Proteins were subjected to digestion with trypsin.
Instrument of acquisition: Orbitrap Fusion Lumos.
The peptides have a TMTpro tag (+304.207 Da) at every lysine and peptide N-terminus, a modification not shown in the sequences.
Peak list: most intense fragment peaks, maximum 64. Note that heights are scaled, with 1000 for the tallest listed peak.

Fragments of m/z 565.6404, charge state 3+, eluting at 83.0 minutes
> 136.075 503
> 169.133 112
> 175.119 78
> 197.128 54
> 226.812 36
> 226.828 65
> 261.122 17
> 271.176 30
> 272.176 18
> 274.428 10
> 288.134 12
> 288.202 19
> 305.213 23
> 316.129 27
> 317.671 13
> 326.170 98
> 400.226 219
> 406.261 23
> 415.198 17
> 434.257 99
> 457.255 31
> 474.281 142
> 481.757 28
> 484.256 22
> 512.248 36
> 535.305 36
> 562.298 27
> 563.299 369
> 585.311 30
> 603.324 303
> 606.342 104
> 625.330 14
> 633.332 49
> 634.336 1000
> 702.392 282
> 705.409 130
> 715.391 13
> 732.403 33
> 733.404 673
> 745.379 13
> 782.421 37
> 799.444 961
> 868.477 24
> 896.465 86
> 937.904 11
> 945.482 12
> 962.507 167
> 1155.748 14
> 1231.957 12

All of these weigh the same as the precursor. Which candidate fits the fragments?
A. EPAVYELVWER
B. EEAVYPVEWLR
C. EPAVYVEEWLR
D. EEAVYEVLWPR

Answer: B, EEAVYPVEWLR.

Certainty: 99%
Annotation: b3 at 634.34; y6 at 799.44; b4 at 733.40; Imm-Y at 136.08; b2 at 563.30; y4 at 603.32; y5 at 702.39; y6²⁺ at 400.23; y7 at 962.51; y3 at 474.28; a4 at 705.41; internal-PV-CO at 169.13; a3 at 606.34; b1 at 434.26; internal-PVE at 326.17; b5 at 896.47; y1 at 175.12; internal-PV at 197.13; y6-NH3 at 782.42; a2 at 535.31; internal-PVEW at 512.25; y3-NH3 at 457.26; y2-NH3 at 271.18; y4-H2O at 585.31; y7²⁺ at 481.76; internal-EW at 316.13; a5 at 868.48; tag ion at 305.21; a1 at 406.26; y2 at 288.20; internal-VEW at 415.20; internal-YP at 261.12; internal-PVEWL at 625.33; b4-H2O at 715.39; internal-EW-CO at 288.13; y7-NH3 at 945.48